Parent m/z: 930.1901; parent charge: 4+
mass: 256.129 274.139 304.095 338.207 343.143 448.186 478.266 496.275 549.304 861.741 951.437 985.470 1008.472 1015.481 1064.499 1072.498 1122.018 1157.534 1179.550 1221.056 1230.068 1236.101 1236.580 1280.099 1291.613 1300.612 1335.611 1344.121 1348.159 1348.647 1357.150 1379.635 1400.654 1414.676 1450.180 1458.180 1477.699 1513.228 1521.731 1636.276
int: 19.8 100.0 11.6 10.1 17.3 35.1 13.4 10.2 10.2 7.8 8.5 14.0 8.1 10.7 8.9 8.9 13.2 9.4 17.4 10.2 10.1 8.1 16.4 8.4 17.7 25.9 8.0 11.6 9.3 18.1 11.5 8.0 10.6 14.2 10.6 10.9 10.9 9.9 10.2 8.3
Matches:
1) EILGTAQSVGC[+57.0215]NVDGRHPHDIIDDINSGAVEC[+71.0371]PAS (0.40)
Explained peaks: 256.129 y3-H2O; 274.139 y3; 304.095 internal EC[+71.0371]; 338.207 b3-H2O; 343.143 internal C[+71.0371]PA; 448.186 y4; 496.275 b5-H2O; 1072.498 b20^2; 1291.613 b24-H2O^2; 1300.612 b24^2; 1348.159 b25-H2O^2; 1348.647 b25-NH3^2; 1357.150 b25^2; 1477.699 b28-NH3^2; 1521.731 b29^2

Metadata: Material from Homo sapiens was analysed. The sample: strain: HEK293T; material: cells; treatment: paclitaxel (mitotic arrest); time: mitosis; medium: DMEM with 10% fetal bovine serum; extract: anti-FLAG immunoprecipitation, in-gel digest. Enzyme used for proteolysis: trypsin. The mass spectrometer used was Q Exactive HF, with HCD as the fragmentation method.